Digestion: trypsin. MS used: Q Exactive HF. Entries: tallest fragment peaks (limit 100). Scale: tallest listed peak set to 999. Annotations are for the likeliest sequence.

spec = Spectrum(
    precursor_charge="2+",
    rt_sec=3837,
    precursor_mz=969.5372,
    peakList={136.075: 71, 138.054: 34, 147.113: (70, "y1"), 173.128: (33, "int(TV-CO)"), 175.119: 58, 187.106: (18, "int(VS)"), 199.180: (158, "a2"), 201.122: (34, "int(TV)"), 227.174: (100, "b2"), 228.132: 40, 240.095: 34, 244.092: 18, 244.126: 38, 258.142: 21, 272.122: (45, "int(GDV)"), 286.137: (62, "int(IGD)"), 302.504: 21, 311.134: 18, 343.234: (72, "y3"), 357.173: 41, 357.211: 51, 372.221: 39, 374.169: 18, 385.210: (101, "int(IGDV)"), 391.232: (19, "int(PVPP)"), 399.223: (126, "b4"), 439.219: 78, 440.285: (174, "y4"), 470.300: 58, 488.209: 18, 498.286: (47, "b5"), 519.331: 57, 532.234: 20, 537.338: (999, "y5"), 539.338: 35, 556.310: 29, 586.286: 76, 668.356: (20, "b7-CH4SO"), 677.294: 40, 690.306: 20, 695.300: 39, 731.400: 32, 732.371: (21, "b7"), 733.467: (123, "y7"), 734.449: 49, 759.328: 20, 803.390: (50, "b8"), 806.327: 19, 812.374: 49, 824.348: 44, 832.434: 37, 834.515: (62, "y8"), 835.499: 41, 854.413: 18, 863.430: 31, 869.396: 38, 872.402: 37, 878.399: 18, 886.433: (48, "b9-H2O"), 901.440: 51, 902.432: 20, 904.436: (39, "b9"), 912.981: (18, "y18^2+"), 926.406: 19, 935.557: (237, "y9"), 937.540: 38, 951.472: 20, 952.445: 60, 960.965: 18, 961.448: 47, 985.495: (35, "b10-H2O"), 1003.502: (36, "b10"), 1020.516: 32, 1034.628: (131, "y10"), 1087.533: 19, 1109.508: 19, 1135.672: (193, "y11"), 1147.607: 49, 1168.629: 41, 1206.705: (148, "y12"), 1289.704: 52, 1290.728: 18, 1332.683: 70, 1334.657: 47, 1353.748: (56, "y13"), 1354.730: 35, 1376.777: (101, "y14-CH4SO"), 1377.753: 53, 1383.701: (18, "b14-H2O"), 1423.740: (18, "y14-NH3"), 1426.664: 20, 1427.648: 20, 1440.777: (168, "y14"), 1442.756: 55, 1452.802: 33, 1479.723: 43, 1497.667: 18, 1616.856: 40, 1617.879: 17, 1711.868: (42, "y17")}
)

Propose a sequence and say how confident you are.
  IIGDVSM[Oxidation]ATVTTPVPPPVK | secure, 99%